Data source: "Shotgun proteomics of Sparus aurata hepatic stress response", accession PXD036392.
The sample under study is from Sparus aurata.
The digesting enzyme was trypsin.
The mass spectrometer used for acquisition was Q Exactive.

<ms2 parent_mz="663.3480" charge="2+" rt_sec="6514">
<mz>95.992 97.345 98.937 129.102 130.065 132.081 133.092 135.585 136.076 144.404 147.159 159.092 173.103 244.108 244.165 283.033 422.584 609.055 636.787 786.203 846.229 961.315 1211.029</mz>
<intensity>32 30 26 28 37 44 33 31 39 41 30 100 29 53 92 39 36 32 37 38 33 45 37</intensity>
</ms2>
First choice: WGLNTYLYAPK (confidence 60%)
Measured neutral mass: 1324.681 Da
Identified fragments: 129.102 y1-H2O+, 136.076 imm Y, 159.092 imm W, 244.108 b2+, 244.165 y2+